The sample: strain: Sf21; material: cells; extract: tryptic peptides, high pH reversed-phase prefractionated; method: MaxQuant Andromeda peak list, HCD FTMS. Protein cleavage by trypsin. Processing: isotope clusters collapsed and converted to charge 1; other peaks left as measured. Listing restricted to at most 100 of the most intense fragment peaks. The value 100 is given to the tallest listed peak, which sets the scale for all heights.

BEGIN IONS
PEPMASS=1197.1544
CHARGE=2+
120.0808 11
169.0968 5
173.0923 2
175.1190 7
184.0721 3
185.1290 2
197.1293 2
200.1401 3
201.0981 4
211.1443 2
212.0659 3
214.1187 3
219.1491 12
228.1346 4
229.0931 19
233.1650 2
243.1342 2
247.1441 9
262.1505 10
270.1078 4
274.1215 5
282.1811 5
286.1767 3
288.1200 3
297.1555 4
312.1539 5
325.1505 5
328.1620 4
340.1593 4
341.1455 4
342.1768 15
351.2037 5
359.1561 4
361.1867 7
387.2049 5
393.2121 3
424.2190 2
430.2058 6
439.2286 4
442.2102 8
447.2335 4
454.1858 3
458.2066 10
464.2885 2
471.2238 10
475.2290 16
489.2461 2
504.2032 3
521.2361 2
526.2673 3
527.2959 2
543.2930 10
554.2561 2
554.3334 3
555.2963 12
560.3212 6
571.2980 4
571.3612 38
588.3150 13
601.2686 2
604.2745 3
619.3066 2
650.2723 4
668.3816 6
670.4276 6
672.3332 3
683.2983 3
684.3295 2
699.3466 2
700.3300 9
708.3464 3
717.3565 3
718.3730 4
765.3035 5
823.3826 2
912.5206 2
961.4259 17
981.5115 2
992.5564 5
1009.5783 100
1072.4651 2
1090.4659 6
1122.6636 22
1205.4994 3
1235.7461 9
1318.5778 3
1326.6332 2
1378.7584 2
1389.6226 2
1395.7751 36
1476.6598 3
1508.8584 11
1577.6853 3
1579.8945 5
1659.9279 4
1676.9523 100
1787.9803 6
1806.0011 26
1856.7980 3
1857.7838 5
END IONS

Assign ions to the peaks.
175.1190 -> y1 +R | 262.1505 -> y2 +S | 571.3612 -> y5 +PLV | 670.4276 -> y6 +V | 912.5206 -> y8 +NQ | 1009.5783 -> y9 +P | 1122.6636 -> y10 +I | 1235.7461 -> y11 +I | 1395.7751 -> y12 +C(+57.02) | 1508.8584 -> y13 +I | 1579.8945 -> y14 +A | 1676.9523 -> y15 +P | 1806.0011 -> y16 +E | 247.1441 -> b2 +FV | 361.1867 -> b3 +N | 475.2290 -> b4 +N | 588.3150 -> b5 +I | 717.3565 -> b6 +E | 554.3334 -> y5-NH3 | 992.5564 -> y9-NH3 | 1378.7584 -> y12-NH3 | 1659.9279 -> y15-NH3 | 1787.9803 -> y16-H2O | 458.2066 -> b4-NH3 | 699.3466 -> b6-H2O | 700.3300 -> b6-NH3 | 981.5115 -> b9-NH3 | 219.1491 -> a2 | 447.2335 -> a4 | 560.3212 -> a5 | 169.0968 -> PA internal | 185.1290 -> AI internal | 197.1293 -> VP internal | 200.1401 -> NI-CO internal | 201.0981 -> NN-CO internal | 211.1443 -> IP internal | 214.1187 -> VN internal | 228.1346 -> NI internal | 229.0931 -> NN internal | 243.1342 -> IE internal | 274.1215 -> IC(+57.02) internal | 282.1811 -> PAI internal | 328.1620 -> VNN internal | 340.1593 -> PNQ internal | 342.1768 -> NNI internal | 387.2049 -> IC(+57.02)I internal | 439.2286 -> PNQV internal | 442.2102 -> PAIC(+57.02) internal | 555.2963 -> PAIC(+57.02)I internal | 668.3816 -> PAIC(+57.02)II internal | 120.0808 -> Imm-F

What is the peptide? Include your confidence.
FVNNIEPAIC(+57.02)IIPNQVPLVSR 0.99

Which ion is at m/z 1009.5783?
Peak m/z 1009.5783 -> y9: the last 9 residues (PNQVPLVSR), charge 1+.